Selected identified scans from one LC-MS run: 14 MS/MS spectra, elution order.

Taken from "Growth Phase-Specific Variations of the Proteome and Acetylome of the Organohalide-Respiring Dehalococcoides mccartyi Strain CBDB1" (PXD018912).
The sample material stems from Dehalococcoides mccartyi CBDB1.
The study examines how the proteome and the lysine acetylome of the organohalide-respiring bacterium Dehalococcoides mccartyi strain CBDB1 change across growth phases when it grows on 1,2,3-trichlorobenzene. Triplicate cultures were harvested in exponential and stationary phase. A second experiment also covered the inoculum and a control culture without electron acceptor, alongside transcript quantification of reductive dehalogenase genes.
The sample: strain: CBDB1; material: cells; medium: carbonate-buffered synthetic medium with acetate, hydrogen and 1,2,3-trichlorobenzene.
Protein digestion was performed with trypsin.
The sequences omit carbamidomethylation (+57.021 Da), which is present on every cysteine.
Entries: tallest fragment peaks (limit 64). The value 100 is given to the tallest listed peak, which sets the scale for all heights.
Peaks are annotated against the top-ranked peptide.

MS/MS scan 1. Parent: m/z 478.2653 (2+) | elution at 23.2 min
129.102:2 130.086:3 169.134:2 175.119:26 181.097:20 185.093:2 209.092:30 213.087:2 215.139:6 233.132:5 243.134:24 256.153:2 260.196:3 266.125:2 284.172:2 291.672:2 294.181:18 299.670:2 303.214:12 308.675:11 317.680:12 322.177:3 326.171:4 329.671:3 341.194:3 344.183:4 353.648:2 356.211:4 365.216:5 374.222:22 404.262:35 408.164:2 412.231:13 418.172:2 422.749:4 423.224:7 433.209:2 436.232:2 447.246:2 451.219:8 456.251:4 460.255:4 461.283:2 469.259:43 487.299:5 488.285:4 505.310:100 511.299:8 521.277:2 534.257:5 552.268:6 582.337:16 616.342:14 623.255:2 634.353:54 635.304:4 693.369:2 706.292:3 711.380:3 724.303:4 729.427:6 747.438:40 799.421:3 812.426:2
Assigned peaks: 175.12 y1+ | 303.21 y2+ | 404.26 y3+ | 505.31 y4+ | 634.35 y5+ | 317.68 y5++ | 747.44 y6+ | 374.22 y6++ | 422.75 y7++ | 209.09 b2+ | 322.18 b3+ | 451.22 b4+ | 552.27 b5+ | 487.30 y4-H2O+ | 488.29 y4-NH3+ | 616.34 y5-H2O+ | 308.68 y5-H2O++ | 729.43 y6-H2O+ | 365.22 y6-H2O++ | 433.21 b4-H2O+ | 534.26 b5-H2O+ | 635.30 b6-H2O+ | 181.10 a2+ | 294.18 a3+ | 423.22 a4+ | 469.26 parent-H2O++ | 215.14 internal LE-CO | 243.13 internal LE | 326.17 internal LET-H2O | 344.18 internal LET
First choice: (-17.03)-QPLETTKR
Confidence in the match: confident
Mods: cyclisation to pyroglutamate on the N-terminus | Monoisotopic mass: 954.5134 Da | Share of listed intensity explained: 82% | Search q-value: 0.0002 | Stretches of unproven order: none
Likely interfering peptide: M(+15.99)IM(+15.99)TNTEAVAGHK (3+, m/z 478.90): 284.17 y2+ | 341.19 y3+ | 408.16 b3+ | 412.23 y4+ | 511.30 y5+ | 582.34 y6+ | 623.26 b5+ | 711.38 y7+ | 724.30 b6+ | 812.43 y8+

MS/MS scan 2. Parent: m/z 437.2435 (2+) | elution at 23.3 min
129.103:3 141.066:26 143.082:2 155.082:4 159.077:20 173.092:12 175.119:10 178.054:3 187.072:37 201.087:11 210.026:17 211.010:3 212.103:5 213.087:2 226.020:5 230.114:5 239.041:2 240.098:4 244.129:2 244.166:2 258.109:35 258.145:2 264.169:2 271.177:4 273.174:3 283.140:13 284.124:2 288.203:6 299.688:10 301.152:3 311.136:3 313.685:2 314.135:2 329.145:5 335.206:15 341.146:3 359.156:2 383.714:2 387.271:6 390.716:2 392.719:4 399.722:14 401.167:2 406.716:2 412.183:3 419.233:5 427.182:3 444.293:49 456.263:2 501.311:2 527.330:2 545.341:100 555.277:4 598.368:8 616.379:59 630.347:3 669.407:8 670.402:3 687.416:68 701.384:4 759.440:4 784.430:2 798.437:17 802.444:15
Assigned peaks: 175.12 y1+ | 288.20 y2+ | 387.27 y3+ | 444.29 y4+ | 545.34 y5+ | 273.17 y5++ | 616.38 y6+ | 687.42 y7+ | 802.44 y8+ | 187.07 b2+ | 258.11 b3+ | 329.15 b4+ | 271.18 y2-NH3+ | 527.33 y5-H2O+ | 264.17 y5-H2O++ | 598.37 y6-H2O+ | 299.69 y6-H2O++ | 669.41 y7-H2O+ | 335.21 y7-H2O++ | 784.43 y8-H2O+ | 392.72 y8-H2O++ | 240.10 b3-H2O+ | 311.14 b4-H2O+ | 412.18 b5-H2O+ | 159.08 a2+ | 230.11 a3+ | 301.15 a4+ | 143.08 internal AA | 155.08 internal AT-H2O | 173.09 internal AT | 244.13 internal AAT | 258.15 internal TGV | 359.16 internal DAAT
First choice: ADAATGVIR
Confidence in the match: confident
Mods: none | Monoisotopic mass: 872.4716 Da | Share of listed intensity explained: 75% | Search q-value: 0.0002 | Stretches of unproven order: none

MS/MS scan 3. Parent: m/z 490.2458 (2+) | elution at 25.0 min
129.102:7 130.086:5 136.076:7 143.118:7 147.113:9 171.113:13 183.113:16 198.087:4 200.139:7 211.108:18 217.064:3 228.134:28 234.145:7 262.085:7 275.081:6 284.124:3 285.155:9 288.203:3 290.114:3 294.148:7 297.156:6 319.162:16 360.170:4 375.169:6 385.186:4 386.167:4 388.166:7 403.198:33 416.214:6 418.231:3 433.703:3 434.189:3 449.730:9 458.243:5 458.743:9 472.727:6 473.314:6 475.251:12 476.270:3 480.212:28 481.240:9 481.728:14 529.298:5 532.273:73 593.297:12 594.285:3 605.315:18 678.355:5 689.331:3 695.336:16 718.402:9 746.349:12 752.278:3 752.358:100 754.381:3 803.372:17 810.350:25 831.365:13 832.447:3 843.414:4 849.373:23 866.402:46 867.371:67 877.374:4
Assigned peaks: 147.11 y1+ | 319.16 y3+ | 418.23 y4+ | 475.25 y5+ | 532.27 y6+ | 695.34 y7+ | 752.36 y8+ | 866.40 y9+ | 433.70 y9++ | 228.13 b2+ | 285.16 b3+ | 129.10 y1-H2O+ | 130.09 y1-NH3+ | 849.37 y9-NH3+ | 211.11 b2-NH3+ | 200.14 a2+ | 481.24 parent-H2O++ | 481.73 parent-NH3++ | 136.08 immonium Y
First choice: LNGYGGVGDK
Confidence in the match: confident
Mods: none | Monoisotopic mass: 978.4771 Da | Share of listed intensity explained: 49% | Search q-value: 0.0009 | Stretches of unproven order: G8-D9
Likely interfering peptide: M(+15.99)NIEEISK (2+, m/z 490.24): 234.15 y2+ | 262.09 b2+ | 375.17 b3+ | 476.27 y4+ | 605.32 y5+ | 718.40 y6+ | 832.45 y7+

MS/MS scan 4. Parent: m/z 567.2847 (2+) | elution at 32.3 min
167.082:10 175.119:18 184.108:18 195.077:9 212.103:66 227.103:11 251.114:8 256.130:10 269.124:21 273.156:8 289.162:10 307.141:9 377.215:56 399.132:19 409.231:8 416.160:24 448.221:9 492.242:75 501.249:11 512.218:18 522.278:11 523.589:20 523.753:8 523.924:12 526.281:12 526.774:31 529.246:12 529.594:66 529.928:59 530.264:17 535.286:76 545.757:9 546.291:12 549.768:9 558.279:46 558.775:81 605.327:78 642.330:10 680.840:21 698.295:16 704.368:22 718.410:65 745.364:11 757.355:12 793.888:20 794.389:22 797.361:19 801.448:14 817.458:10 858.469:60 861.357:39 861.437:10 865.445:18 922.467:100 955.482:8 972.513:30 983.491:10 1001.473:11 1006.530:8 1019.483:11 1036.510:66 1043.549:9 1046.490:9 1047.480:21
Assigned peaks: 175.12 y1+ | 377.22 y3+ | 492.24 y4+ | 605.33 y5+ | 718.41 y6+ | 865.45 y7+ | 922.47 y8+ | 1036.51 y9+ | 212.10 b2+ | 269.12 b3+ | 416.16 b4+ | 529.25 b5+ | 642.33 b6+ | 757.36 b7+ | 801.45 y7-CH4SO+ | 858.47 y8-CH4SO+ | 972.51 y9-CH4SO+ | 1019.48 y9-NH3+ | 195.08 b2-NH3+ | 251.11 b3-H2O+ | 399.13 b4-NH3+ | 512.22 b5-NH3+ | 184.11 a2+ | 501.25 a5+ | 535.29 parent-CH4SO++ | 558.28 parent-H2O++ | 558.78 parent-NH3++
First choice: PNGM(+15.99)LIDTTR
Confidence in the match: confident
Mods: oxidation on M4 | Monoisotopic mass: 1132.5547 Da | Share of listed intensity explained: 63% | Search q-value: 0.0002 | Stretches of unproven order: none

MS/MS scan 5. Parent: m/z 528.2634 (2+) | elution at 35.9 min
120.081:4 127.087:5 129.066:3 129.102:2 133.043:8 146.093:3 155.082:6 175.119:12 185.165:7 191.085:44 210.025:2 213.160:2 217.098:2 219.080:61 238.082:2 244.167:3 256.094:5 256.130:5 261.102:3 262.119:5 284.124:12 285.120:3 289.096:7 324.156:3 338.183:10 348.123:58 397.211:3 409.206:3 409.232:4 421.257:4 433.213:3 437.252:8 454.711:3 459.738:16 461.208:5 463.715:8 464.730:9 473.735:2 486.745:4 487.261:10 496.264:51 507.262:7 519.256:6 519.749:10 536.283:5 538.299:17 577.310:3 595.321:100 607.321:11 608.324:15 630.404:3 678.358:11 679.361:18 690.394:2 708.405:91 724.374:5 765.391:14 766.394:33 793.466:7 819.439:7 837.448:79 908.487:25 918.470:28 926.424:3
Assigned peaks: 175.12 y1+ | 338.18 y2+ | 437.25 y3+ | 538.30 y4+ | 595.32 y5+ | 708.41 y6+ | 837.45 y7+ | 908.49 y8+ | 219.08 b2+ | 348.12 b3+ | 461.21 b4+ | 577.31 y5-H2O+ | 690.39 y6-H2O+ | 819.44 y7-H2O+ | 155.08 b2-CH4SO+ | 284.12 b3-CH4SO+ | 397.21 b4-CH4SO+ | 191.09 a2+ | 433.21 a4+ | 496.26 parent-CH4SO++ | 519.26 parent-H2O++ | 519.75 parent-NH3++
First choice: M(+15.99)AELGTVYR
Confidence in the match: confident
Mods: oxidation on M1 | Monoisotopic mass: 1054.5117 Da | Share of listed intensity explained: 67% | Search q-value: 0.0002 | Stretches of unproven order: none

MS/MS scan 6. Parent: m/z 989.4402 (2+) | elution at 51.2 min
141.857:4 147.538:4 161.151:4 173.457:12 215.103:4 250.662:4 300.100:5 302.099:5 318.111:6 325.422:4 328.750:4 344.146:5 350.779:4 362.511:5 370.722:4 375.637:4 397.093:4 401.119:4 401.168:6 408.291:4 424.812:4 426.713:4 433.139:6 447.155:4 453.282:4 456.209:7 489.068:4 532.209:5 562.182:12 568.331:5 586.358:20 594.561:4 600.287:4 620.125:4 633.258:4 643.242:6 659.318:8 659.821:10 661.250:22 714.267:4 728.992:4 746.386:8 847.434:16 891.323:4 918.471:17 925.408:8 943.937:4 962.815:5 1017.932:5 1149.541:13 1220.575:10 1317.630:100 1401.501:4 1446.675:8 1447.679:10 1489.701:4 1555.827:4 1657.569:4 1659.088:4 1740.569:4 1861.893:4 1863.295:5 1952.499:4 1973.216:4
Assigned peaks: 586.36 y6+ | 746.39 y7+ | 847.43 y8+ | 918.47 y9+ | 1149.54 y11+ | 1220.58 y12+ | 1317.63 y13+ | 659.32 y13++ | 1446.68 y14+ | 215.10 b2+ | 344.15 b3+ | 401.17 b4+ | 532.21 b5+ | 661.25 b6+ | 643.24 b6-H2O+ | 633.26 a6+ | 300.10 internal EGM-H2O | 302.10 internal DEG | 318.11 internal EGM | 433.14 internal DEGM | 447.16 internal EGME | 659.82 y13++ isotope | 1447.68 y14+ isotope
First choice: VDEGMEPACAATCPTGAIK
Confidence in the match: confident
Mods: only the fixed ones | Monoisotopic mass: 1976.8642 Da | Share of listed intensity explained: 61% | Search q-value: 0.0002 | Stretches of unproven order: V1-D2, C9-A10, P14-K19

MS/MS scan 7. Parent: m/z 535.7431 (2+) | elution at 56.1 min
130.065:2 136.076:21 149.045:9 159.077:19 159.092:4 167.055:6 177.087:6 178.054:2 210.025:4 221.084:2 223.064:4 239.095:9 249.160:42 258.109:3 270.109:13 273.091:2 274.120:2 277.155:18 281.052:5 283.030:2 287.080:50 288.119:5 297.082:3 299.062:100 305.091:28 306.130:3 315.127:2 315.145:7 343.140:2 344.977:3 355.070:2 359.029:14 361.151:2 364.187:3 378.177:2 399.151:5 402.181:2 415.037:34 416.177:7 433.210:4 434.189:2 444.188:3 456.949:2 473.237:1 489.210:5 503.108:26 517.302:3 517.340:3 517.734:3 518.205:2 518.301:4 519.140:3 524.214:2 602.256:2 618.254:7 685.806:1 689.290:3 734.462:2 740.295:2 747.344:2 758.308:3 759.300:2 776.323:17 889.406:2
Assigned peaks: 177.09 y2+ | 306.13 y3+ | 434.19 y4+ | 277.16 b2+ | 364.19 b3+ | 159.08 y2-H2O+ | 288.12 y3-H2O+ | 416.18 y4-H2O+ | 602.26 y5-H2O+ | 689.29 y6-H2O+ | 776.32 y7-H2O+ | 889.41 y8-H2O+ | 433.21 b4-H2O+ | 747.34 b6-H2O+ | 249.16 a2+ | 315.13 internal QEG | 343.14 internal SSW-H2O | 361.15 internal SSW | 444.19 internal WQE | 489.21 internal SSWQ | 136.08 immonium Y | 159.09 immonium W
First choice: YLSSWQEGT
Confidence in the match: confident
Mods: none | Monoisotopic mass: 1069.4716 Da | Share of listed intensity explained: 31% | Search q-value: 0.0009 | Stretches of unproven order: Y1-L2, S4-W5, G8-T9

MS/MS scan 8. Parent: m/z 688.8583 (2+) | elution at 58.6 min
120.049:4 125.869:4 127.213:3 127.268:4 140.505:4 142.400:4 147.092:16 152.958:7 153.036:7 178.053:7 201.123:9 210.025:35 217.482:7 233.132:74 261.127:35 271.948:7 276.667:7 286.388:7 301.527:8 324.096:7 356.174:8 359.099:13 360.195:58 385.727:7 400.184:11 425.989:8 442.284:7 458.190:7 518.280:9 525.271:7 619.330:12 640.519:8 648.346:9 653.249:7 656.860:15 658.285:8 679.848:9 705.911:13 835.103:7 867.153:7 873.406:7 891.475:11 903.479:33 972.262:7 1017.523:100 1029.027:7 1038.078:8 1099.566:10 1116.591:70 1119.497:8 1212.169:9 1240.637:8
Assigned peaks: 518.28 y4+ | 619.33 y5+ | 903.48 y8+ | 1017.52 y9+ | 1116.59 y10+ | 261.13 b2+ | 360.20 b3+ | 1099.57 y10-NH3+ | 120.05 a1+ | 233.13 a2+ | 656.86 parent-CH4SO++ | 679.85 parent-H2O++
First choice: M(+15.99)LVNGNLTEELK
Confidence in the match: fairly confident
Mods: oxidation on M1 | Monoisotopic mass: 1375.7017 Da | Share of listed intensity explained: 56% | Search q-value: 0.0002 | Stretches of unproven order: M1-L2, G5-L7, E9-K12

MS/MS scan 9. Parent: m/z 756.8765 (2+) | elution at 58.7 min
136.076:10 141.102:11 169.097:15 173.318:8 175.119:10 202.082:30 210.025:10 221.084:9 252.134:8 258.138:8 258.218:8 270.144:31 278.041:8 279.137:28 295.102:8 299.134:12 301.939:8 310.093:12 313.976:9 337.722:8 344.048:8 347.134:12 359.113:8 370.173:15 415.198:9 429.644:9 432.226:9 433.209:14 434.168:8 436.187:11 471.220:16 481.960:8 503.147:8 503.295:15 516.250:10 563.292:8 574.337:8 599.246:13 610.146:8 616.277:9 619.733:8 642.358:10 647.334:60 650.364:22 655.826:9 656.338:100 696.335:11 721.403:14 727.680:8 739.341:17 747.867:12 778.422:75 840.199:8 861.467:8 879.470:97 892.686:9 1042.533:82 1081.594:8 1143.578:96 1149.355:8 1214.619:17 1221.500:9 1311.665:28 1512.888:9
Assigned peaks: 175.12 y1+ | 503.30 y4+ | 650.36 y5+ | 721.40 y6+ | 778.42 y7+ | 879.47 y8+ | 1042.53 y9+ | 1143.58 y10+ | 1214.62 y11+ | 1311.67 y12+ | 656.34 y12++ | 202.08 b2+ | 299.13 b3+ | 370.17 b4+ | 471.22 b5+ | 861.47 y8-H2O+ | 563.29 y10-H2O++ | 647.33 y12-H2O++ | 616.28 b6-H2O+ | 747.87 parent-H2O++ | 141.10 internal PA-CO | 169.10 internal PA | 252.13 internal PAT-H2O | 270.14 internal PAT | 433.21 internal PATY | 136.08 immonium Y
First choice: SNPATYTGAFTNIR
Confidence in the match: confident
Mods: none | Monoisotopic mass: 1511.7369 Da | Share of listed intensity explained: 69% | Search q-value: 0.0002 | Stretches of unproven order: S1-N2, T11-I13

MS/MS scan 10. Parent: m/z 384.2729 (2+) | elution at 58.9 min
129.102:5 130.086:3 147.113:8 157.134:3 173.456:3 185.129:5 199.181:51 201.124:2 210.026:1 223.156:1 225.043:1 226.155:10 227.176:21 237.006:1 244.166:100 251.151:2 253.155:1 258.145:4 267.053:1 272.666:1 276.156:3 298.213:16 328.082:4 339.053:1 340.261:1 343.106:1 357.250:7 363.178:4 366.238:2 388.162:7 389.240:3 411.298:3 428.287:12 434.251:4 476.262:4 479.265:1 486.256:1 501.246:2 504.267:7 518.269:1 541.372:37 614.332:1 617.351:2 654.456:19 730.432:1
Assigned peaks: 147.11 y1+ | 244.17 y2+ | 357.25 y3+ | 428.29 y4+ | 541.37 y5+ | 654.46 y6+ | 227.18 b2+ | 340.26 b3+ | 411.30 b4+ | 129.10 y1-H2O+ | 130.09 y1-NH3+ | 226.16 y2-H2O+ | 199.18 a2+ | 157.13 internal IA-CO | 185.13 internal IA | 298.21 internal LIA
First choice: ILIAIPK
Confidence in the match: confident
Mods: none | Monoisotopic mass: 766.5317 Da | Share of listed intensity explained: 81% | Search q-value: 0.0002 | Stretches of unproven order: none

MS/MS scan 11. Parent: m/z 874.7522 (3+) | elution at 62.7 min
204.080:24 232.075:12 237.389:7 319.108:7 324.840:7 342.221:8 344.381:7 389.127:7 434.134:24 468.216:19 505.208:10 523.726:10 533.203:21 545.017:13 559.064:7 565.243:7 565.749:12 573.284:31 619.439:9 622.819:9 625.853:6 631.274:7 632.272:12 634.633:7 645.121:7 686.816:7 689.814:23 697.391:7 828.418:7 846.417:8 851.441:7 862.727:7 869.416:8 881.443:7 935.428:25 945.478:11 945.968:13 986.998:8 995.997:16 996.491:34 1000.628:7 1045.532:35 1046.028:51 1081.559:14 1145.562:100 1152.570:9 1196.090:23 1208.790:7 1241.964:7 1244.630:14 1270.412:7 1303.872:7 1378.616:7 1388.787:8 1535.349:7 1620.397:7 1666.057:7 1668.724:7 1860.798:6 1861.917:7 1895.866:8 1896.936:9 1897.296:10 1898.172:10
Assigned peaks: 935.43 y8+ | 468.22 y8++ | 1145.56 y10+ | 573.28 y10++ | 1244.63 y11+ | 622.82 y11++ | 996.00 y18++ | 1045.53 y19++ | 1152.57 y21++ | 1196.09 y22++ | 232.08 b2+ | 319.11 b3+ | 434.13 b4+ | 533.20 b5+ | 632.27 b6+ | 1378.62 b13+ | 1081.56 y10-CH4SO+ | 204.08 a2+ | 505.21 a5+ | 996.49 y18++ isotope | 1046.03 y19++ isotope
First choice: CASDVVTETTTNVVPLPSDEM(+15.99)KGR
Confidence in the match: fairly confident
Mods: oxidation on M21 | Monoisotopic mass: 2621.2313 Da | Share of listed intensity explained: 58% | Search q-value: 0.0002 | Stretches of unproven order: C1-A2, T7-V13, P15-L16, P17-R24

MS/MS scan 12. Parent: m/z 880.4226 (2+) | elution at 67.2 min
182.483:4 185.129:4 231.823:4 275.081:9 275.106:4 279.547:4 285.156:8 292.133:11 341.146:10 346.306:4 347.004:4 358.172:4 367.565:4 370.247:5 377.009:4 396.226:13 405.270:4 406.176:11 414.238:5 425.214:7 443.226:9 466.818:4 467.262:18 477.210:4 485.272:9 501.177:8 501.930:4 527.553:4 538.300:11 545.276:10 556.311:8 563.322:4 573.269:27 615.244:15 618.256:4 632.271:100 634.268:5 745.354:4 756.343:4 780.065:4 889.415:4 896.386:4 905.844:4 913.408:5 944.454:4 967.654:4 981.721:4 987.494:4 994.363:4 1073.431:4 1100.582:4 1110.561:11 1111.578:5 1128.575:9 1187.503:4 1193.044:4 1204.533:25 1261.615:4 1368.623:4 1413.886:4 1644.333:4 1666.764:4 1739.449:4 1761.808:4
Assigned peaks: 292.13 y2+ | 406.18 y3+ | 632.27 y5+ | 745.35 y6+ | 889.42 y8+ | 1204.53 y11+ | 185.13 b2+ | 485.27 b6+ | 556.31 b7+ | 1128.58 b13+ | 615.24 y5-NH3+ | 1187.50 y11-NH3+ | 467.26 b6-H2O+ | 538.30 b7-H2O+ | 1110.56 b13-H2O+ | 1100.58 a13+ | 275.08 internal NC | 285.16 internal AAAA | 341.15 internal PEN | 501.18 internal PENC | 573.27 internal PAM(+15.99)SGL
First choice: IAAAASAPAM(+15.99)SGLPENCL
Confidence in the match: fairly confident
Mods: oxidation on M10 | Monoisotopic mass: 1758.8281 Da | Share of listed intensity explained: 61% | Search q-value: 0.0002 | Stretches of unproven order: I1-A2, A3-S6, P8-M10, S11-G12, P14-E15, C17-L18

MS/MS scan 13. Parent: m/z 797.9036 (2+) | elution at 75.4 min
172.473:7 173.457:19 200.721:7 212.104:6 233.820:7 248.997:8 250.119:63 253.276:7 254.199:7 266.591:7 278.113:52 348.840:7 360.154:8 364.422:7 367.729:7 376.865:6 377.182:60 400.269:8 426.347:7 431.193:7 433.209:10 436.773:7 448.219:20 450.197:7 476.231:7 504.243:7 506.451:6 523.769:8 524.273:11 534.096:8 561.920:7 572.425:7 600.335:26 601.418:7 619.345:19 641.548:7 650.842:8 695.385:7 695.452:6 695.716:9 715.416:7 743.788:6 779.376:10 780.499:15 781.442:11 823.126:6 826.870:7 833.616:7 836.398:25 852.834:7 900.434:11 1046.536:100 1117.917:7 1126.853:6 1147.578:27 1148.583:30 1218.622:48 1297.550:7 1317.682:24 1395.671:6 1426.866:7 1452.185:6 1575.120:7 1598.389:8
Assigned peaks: 619.35 y5+ | 779.38 y6+ | 836.40 y7+ | 1046.54 y9+ | 523.77 y9++ | 1147.58 y10+ | 1218.62 y11+ | 1317.68 y12+ | 278.11 b2+ | 377.18 b3+ | 448.22 b4+ | 360.15 b3-NH3+ | 431.19 b4-NH3+ | 250.12 a2+ | 1148.58 y10+ isotope
First choice: NYVATPLGCPDFIK
Confidence in the match: confident
Mods: only the fixed ones | Monoisotopic mass: 1593.7861 Da | Share of listed intensity explained: 56% | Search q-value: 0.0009 | Stretches of unproven order: N1-Y2, P6-L7, P10-K14

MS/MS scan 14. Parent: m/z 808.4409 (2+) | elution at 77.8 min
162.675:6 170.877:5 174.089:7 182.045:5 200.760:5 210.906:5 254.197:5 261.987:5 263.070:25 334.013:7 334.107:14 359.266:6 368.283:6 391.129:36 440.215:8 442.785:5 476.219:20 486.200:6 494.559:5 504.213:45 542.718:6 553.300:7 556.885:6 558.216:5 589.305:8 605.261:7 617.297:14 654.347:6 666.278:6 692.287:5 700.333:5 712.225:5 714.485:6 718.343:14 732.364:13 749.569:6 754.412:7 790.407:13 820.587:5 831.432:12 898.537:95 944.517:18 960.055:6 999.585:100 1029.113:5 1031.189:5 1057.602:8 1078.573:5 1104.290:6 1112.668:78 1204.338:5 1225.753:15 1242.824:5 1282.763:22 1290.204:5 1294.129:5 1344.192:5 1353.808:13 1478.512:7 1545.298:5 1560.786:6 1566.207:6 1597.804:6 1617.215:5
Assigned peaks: 359.27 y3+ | 898.54 y9+ | 999.59 y10+ | 1112.67 y11+ | 1225.75 y12+ | 1282.76 y13+ | 1353.81 y14+ | 263.07 b2+ | 334.11 b3+ | 391.13 b4+ | 504.21 b5+ | 617.30 b6+ | 718.34 b7+ | 440.22 b5-CH4SO+ | 486.20 b5-H2O+ | 553.30 b6-CH4SO+ | 654.35 b7-CH4SO+ | 700.33 b7-H2O+ | 476.22 a5+ | 589.31 a6+
First choice: DM(+15.99)AGLITPTAAAQLVK
Confidence in the match: fairly confident
Mods: oxidation on M2 | Monoisotopic mass: 1614.8651 Da | Share of listed intensity explained: 65% | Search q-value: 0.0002 | Stretches of unproven order: D1-M2, P8-Q13, L14-K16
Likely interfering peptide: DAADNAILVAESAAQR (2+, m/z 807.91): 558.22 b6+ | 732.36 y7+ | 831.43 y8+ | 944.52 y9+ | 1057.60 y10+